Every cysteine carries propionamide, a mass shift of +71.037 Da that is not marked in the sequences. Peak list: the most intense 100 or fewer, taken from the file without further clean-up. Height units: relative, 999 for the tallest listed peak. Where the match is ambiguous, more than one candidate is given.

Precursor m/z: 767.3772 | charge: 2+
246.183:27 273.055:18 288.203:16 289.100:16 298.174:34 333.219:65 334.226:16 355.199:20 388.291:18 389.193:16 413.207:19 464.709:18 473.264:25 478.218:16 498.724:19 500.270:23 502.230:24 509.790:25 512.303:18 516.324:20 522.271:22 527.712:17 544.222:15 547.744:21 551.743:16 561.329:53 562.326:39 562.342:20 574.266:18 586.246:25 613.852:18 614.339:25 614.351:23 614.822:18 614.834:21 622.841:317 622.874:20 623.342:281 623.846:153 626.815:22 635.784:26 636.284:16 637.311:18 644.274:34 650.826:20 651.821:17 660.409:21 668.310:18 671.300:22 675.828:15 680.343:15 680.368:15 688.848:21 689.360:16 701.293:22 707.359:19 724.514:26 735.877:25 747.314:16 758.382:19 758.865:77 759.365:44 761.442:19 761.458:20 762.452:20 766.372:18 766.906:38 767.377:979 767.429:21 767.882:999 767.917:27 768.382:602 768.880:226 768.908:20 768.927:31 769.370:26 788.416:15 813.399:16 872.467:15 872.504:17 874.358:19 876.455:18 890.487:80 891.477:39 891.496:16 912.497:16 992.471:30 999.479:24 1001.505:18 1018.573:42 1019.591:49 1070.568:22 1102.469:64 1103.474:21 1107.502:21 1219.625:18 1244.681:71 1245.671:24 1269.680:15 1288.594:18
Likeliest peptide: CDPEKETVEVSVK
Confidence in the match: 99%
Not ruled out: none
Modified residues: only the fixed ones; Elemental formula: C64H108N16O25S; Calculated mass: 1532.7392 Da; Error: +0.4 ppm; Backbone bonds with an ion: 10 of 12; Precursor neutral mass: 1532.740 Da; Order not shown by the fragments: P3-E4, V12-K13
Interpreted peaks:
- y2, 246.183
- y3, 333.219
- y5, 561.329
- y7, 761.442
- y8, 890.487
- y9, 1018.573
- y9 2+, 509.790
- y11, 1244.681
- y11 2+, 622.841
- y12 2+, 680.343
- b5, 644.274
- b7, 874.358
- b9, 1102.469
- b9 2+, 551.743
- b11, 1288.594
- y8-H2O, 872.467
- y11-NH3 2+, 614.339
- b8-H2O 2+, 478.218
- b11-H2O 2+, 635.784
- precursor-H2O 2+, 758.382
- precursor-NH3 2+, 758.865
- precursor 2+, 767.377
- internal PEK, 355.199
- y11 2+ iso1, 623.342
- y11 2+ iso2, 623.846
- b11-H2O 2+ iso1, 636.284
- precursor-NH3 2+ iso1, 759.365
- precursor 2+ iso1, 767.882
- precursor 2+ iso2, 768.382
- precursor 2+ iso3, 768.880
- y8 iso1, 891.496
- b9 iso1, 1103.474

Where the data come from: Species: Homo sapiens. Conditions of this sample: material: cerebral cortex; clinical group: chronic traumatic encephalopathy; extract: sarkosyl-insoluble fraction. Enzymatic digestion was performed using trypsin. Source instrument: timsTOF Pro.